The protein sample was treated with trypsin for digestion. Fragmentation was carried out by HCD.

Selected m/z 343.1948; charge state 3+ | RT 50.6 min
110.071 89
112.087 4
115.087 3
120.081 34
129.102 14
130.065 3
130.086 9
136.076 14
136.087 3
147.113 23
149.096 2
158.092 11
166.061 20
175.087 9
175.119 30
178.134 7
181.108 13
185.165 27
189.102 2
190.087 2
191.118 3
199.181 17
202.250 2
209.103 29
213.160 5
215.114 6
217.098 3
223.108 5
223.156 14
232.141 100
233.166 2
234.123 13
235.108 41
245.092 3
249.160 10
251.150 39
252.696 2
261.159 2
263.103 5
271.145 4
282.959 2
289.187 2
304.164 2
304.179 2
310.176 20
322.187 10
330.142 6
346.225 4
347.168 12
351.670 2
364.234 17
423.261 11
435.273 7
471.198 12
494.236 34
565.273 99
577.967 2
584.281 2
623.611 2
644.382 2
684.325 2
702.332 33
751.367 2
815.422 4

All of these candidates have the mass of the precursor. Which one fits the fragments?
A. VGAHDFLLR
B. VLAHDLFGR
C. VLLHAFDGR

C. The b and y ions that match come to 1 for A, 5 for B and 9 for C.

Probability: 99%
Assignments: 232.141 is y2, 565.273 is y5, 110.071 is Imm-H, 235.108 is int. FD-CO, 251.150 is int. LH, 494.236 is y4, 120.081 is Imm-F, 702.332 is y6, 175.119 is y1, 209.103 is int. HA, 185.165 is a2, 364.234 is int. LLH, 223.156 is int. LH-CO, 181.108 is int. HA-CO, 471.198 is int. HAFD, 347.168 is y3, 158.092 is y1-NH3, 322.187 is int. LHA, 435.273 is int. LLHA, 330.142 is y3-NH3, 215.114 is y2-NH3, 263.103 is int. FD, 213.160 is b2, 112.087 is Imm-R-NH3, 815.422 is y7, 684.325 is y6-H2O, 351.670 is y6++